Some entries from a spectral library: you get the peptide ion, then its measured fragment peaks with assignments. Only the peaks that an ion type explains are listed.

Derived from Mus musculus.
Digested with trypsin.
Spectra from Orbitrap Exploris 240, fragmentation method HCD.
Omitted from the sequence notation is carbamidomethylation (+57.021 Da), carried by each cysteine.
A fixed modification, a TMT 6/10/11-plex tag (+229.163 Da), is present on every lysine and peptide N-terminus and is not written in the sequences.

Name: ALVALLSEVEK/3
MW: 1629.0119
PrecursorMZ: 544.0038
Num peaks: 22
183.110 5 internal-LS-18
189.084 3 internal-SE-28
201.120 5 internal-LS
217.078 8 internal-SE
230.166 15 tag ion
301.202 5 b(1)
376.270 28 y(1)
386.290 3 a(2)
414.285 15 b(2)
485.357 3 a(3)
487.301 3 y(2)-18
505.310 43 y(2)
513.351 35 b(3)
584.388 100 b(4)
604.377 29 y(3)
669.476 5 a(5)
697.470 57 b(5)
715.404 4 y(4)-18
733.417 7 y(4)
810.553 4 b(6)
820.447 12 y(5)
879.573 8 b(7)-18
Confidence in the match: 99%

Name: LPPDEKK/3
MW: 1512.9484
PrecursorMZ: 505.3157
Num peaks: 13
230.166 67 tag ion
310.135 4 internal-PPD
315.254 26 a(1)
343.249 34 b(1)
367.265 4 y(2)^2+
376.270 7 y(1)
431.785 22 y(3)^2+
489.298 7 y(4)^2+
537.823 32 y(5)^2+
577.344 3 y(6)-18^2+
586.349 100 y(6)^2+
652.377 7 b(4)
1074.637 8 y(5)
Confidence in the match: 99%